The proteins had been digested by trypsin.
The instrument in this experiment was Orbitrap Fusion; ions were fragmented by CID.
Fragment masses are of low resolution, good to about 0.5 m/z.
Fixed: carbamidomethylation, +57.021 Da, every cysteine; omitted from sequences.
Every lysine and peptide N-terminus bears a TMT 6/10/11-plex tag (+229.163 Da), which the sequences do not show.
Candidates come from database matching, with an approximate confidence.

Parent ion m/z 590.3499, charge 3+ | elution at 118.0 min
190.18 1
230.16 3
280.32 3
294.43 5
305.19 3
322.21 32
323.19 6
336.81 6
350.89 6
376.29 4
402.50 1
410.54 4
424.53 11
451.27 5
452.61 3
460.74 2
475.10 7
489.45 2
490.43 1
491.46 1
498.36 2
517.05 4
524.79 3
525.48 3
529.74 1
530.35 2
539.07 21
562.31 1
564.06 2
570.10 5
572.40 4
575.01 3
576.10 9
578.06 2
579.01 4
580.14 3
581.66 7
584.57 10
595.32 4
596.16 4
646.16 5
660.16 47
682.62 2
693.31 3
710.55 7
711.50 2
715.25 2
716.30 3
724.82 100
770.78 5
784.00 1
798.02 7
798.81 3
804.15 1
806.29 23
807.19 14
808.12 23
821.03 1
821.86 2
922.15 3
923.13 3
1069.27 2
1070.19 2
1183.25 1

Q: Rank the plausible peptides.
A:
1. KIFTQLEEFR (99%)

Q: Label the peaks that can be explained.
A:
294.43  b1²⁺
305.19  y2-NH3
322.21  y2
350.89  b2²⁺
424.53  b3²⁺
451.27  y3
539.07  b5²⁺
584.57  p-H2O³⁺
595.32  b6²⁺
660.16  b7²⁺
693.31  y5
724.82  b8²⁺
798.02  b9²⁺

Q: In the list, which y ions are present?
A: y2, y3 and y5.

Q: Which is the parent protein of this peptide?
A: RNA helicase aquarius (AQR, O60306), residues 1003 to 1012.